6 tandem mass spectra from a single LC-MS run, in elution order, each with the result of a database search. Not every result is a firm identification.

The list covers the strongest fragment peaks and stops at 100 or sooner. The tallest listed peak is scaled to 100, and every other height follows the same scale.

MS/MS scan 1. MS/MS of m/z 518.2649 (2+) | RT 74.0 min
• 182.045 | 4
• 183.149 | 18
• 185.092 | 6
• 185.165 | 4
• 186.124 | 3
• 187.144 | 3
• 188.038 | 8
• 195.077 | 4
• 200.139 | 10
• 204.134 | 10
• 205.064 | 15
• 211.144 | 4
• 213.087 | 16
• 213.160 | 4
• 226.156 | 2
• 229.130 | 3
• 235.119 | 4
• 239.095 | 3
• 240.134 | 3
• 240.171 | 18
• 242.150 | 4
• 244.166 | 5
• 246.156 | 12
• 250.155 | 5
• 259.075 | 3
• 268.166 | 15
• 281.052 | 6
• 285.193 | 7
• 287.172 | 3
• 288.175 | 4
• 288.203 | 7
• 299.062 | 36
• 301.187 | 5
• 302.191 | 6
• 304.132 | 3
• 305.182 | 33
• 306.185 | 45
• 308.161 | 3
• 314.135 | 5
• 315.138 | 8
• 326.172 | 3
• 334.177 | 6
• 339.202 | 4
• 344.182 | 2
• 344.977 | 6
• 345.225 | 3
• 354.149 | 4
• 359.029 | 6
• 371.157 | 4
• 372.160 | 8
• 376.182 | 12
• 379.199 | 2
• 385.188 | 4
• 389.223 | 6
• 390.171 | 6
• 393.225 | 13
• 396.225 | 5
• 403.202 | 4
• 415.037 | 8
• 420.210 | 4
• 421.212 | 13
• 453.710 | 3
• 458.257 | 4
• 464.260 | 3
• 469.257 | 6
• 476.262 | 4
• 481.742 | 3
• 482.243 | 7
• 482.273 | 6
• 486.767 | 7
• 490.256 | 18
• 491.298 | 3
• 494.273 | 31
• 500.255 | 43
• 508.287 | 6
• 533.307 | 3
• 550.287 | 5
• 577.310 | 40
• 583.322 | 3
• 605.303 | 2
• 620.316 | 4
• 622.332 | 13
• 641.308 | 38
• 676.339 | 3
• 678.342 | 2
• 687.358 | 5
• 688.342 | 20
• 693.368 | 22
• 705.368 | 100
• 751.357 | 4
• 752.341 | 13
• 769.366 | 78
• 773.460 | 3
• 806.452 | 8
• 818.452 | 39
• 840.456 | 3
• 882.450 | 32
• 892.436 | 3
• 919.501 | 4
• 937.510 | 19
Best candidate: QLFSEAQGR
How sure: 75%
Assigned peaks: b2 at 242.150, b3 at 389.223, b5 at 605.303, b6 at 676.339
Probably co-isolated: GPIQM[+15.9949]TFAR, 2+, precursor 518.77. Ions: y2 at 246.156, b3 at 268.166, y3 at 393.225, b4 at 396.225, y4 at 494.273, y5 at 641.308, y6 at 769.366, y7 at 882.450

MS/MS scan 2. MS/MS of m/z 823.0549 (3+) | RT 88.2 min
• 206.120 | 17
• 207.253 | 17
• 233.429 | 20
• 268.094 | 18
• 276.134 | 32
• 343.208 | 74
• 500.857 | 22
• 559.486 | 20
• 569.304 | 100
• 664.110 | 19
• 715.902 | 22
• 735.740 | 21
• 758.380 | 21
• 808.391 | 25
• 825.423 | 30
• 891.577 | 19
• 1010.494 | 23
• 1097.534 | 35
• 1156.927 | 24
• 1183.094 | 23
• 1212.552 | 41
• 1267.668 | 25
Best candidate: FQSTANSYLTAADSGQQQPEPAR
How sure: 90%
Assigned peaks: y3 at 343.208, y5 at 569.304, y7 at 825.423, y9 at 1010.494, y10 at 1097.534, y11 at 1212.552, b2 at 276.134, y7-NH3 at 808.391

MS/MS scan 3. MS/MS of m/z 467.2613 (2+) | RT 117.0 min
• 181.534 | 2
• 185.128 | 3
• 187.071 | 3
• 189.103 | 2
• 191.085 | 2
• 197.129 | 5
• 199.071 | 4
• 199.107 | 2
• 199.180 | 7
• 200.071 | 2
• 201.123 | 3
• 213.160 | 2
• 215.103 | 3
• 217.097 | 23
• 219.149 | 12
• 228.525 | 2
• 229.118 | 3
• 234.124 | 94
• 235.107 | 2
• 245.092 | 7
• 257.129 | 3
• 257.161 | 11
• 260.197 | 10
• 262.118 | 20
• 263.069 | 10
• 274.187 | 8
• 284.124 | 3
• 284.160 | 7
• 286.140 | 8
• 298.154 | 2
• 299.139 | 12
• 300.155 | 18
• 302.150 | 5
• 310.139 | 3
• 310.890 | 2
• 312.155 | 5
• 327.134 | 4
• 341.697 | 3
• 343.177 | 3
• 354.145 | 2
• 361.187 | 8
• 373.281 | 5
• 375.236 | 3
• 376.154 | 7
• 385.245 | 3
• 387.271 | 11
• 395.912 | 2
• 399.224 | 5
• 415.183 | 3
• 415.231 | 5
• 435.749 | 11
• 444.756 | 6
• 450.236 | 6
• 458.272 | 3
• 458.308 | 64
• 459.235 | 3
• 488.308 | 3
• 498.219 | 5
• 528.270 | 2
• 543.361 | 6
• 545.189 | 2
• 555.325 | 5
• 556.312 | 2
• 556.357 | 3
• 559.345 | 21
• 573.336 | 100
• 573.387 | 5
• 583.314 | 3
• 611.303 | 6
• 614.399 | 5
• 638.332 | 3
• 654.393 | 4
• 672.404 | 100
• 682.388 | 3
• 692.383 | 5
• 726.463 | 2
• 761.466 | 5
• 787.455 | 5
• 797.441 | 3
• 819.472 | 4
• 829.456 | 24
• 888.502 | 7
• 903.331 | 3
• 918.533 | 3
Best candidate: NFVDALVR
How sure: 99%
Assigned peaks: y2 at 274.187, y3 at 387.271, y4 at 458.308, y5 at 573.336, y6 at 672.404, y7 at 819.472, b2 at 262.118, b3 at 361.187, y2-NH3 at 257.161, y5-H2O at 555.325, y5-NH3 at 556.312, y6-H2O at 654.393, b2-NH3 at 245.092, b3-H2O at 343.177, a2 at 234.124, internal-AL at 185.128, internal-DA at 187.071, internal-LV at 213.160, internal-VD at 215.103, internal-VDA at 286.140, internal-DAL at 300.155, internal-VDAL at 399.224
Probably co-isolated: M[+15.9949]DIADLLK, 2+, precursor 467.75. Ions: y2 at 260.197, b2 at 263.069, y3 at 373.281, b3 at 376.154, y4 at 488.308, y5 at 559.345, y7 at 787.455

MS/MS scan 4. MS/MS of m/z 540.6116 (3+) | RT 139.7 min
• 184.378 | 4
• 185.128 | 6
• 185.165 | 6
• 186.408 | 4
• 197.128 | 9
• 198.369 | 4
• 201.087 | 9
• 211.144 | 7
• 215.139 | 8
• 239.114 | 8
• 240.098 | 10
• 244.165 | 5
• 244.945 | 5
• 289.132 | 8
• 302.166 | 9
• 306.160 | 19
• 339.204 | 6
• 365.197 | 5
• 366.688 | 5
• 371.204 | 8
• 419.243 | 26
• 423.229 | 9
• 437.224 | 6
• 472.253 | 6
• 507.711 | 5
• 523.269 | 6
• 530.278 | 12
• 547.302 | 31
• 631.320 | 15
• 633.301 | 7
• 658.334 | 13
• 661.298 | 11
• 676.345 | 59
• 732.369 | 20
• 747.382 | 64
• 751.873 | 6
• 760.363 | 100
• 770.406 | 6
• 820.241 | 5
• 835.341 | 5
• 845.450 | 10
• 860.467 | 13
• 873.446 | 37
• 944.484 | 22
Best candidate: VDRPYELAEQLMR
How sure: 99%
Assigned peaks: y2 at 306.160, y3 at 419.243, y4 at 547.302, y5 at 676.345, y6 at 747.382, y7 at 860.467, b3 at 371.204, b5 at 631.320, b6 at 760.363, b7 at 873.446, b7^2 at 437.224, b8 at 944.484, y2-NH3 at 289.132, y4-NH3 at 530.278, y5-H2O at 658.334, y12-H2O^2 at 751.873, a6 at 732.369, a7 at 845.450, internal-LA at 185.128, internal-AE at 201.087

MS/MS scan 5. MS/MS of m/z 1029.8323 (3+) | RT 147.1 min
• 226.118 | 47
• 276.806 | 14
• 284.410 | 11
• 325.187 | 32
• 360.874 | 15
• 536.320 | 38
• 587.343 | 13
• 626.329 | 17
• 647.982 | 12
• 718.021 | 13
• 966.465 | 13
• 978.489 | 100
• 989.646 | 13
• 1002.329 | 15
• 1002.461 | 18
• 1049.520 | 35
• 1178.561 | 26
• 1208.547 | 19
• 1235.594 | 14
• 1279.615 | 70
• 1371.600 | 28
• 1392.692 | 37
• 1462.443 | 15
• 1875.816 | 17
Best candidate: TIM[+15.9949]GGIHSTFM[+15.9949]YPQVLTEAPETDYVVR
How sure: 90%
Assigned peaks: y4 at 536.320, y8 at 978.489, y9 at 1049.520, y10 at 1178.561, y11 at 1279.615, y12 at 1392.692, b11 at 1208.547, b12 at 1371.600, internal-PQ at 226.118, internal-PQV at 325.187

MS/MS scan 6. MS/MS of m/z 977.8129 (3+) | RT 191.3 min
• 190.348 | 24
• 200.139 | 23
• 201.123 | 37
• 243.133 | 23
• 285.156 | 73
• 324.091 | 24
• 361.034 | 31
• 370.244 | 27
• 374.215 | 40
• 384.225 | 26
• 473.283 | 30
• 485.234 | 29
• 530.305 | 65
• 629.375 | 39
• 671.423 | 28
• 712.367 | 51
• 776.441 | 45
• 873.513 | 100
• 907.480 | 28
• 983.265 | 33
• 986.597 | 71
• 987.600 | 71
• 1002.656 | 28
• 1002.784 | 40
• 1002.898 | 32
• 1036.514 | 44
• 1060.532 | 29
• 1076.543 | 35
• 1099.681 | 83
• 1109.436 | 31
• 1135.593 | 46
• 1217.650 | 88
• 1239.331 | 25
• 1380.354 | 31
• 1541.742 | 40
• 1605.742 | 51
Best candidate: AVAGEANVPFFSISGSDFVEMFVGVGAAR
How sure: 90%
Assigned peaks: y4 at 374.215, y5 at 473.283, y6 at 530.305, y7 at 629.375, y8 at 776.441, y9 at 907.480, y11 at 1135.593, y15 at 1541.742, b8 at 712.367, internal-ANV at 285.156

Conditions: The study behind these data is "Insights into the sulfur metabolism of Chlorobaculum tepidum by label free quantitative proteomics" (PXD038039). The sample was taken from Chlorobaculum tepidum TLS. Lysis in S-TRAP buffer, TCEP/IAA, S-TRAP digestion, C18 desalting; nanoLC (C18, 45 min gradient for globules, 180 min for cells) on Orbitrap Fusion Lumos, DDA, HCD. Proteins were cut into peptides with trypsin. The fragments were produced by HCD.